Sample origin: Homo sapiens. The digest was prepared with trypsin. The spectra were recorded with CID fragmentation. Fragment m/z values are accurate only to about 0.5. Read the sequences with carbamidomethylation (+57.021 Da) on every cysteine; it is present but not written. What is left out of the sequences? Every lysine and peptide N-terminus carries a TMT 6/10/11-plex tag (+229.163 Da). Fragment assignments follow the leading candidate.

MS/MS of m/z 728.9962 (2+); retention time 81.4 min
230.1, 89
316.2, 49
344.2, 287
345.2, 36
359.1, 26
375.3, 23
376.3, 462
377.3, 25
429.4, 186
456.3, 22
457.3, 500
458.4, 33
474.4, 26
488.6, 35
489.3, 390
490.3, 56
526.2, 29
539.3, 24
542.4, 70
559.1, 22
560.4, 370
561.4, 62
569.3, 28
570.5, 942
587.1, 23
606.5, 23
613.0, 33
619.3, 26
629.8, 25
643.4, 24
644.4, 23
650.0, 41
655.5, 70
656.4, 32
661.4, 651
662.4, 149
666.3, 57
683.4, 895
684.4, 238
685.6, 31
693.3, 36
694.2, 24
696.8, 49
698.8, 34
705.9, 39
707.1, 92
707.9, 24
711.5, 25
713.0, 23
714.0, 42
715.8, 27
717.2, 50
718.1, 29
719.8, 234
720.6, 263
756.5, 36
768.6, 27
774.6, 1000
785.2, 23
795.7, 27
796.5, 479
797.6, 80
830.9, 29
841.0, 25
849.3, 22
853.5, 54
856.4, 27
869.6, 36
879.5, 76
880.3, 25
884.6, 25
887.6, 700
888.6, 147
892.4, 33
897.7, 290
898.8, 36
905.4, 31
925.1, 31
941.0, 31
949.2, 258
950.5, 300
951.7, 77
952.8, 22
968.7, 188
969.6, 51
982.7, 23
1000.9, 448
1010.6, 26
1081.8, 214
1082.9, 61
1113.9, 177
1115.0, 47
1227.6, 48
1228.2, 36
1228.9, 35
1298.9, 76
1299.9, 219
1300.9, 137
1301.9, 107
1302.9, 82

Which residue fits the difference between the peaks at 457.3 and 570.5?
The two peaks differ by 113.2; this matches leucine or isoleucine (L/I), residue mass 113.1.

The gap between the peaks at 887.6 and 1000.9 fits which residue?
Taking the difference yields 113.3, in agreement with leucine or isoleucine (L/I), residue mass 113.1.

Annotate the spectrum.
376.3: y_1+ +K, 489.3: y_2+ +I, 560.4: y_3+ +A, 661.4: y_4+ +T, 774.6: y_5+ +L, 887.6: y_6+ +I, 1000.9: y_7+ +L, 1113.9: y_8+ +L, 344.2: b_1+ +N, 457.3: b_2+ +L, 570.5: b_3+ +L, 683.4: b_4+ +I, 796.5: b_5+ +L, 897.7: b_6+ +T, 968.7: b_7+ +A, 1081.8: b_8+ +I, 643.4: y_4-H2O+, 756.5: y_5-H2O+, 982.7: y_7-H2O+, 950.5: b_7-H2O+, 316.2: a_1+, 429.4: a_2+, 719.8: precursor-H2O++, 377.3: y_1+ isotope, 458.4: b_2+ isotope, 490.3: y_2+ isotope, 561.4: y_3+ isotope, 662.4: y_4+ isotope, 684.4: b_4+ isotope, 797.6: b_5+ isotope, 888.6: y_6+ isotope, 898.8: b_6+ isotope, 969.6: b_7+ isotope, 1082.9: b_8+ isotope, 1115.0: y_8+ isotope

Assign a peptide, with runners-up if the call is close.
NLLILTAIK
ID confidence: 99%

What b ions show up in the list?
b1, b2, b3, b4, b5, b6, b7 and b8.

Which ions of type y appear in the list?
y1, y2, y3, y4, y5, y6, y7 and y8.

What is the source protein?
Clathrin heavy chain 2 (CLTCL1, P53675), residues 1026 to 1034; the same sequence is also encoded elsewhere (other genes: 1).

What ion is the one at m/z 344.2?
That peak, m/z 344.2, is b_1+: the first residue (N), charge 1+.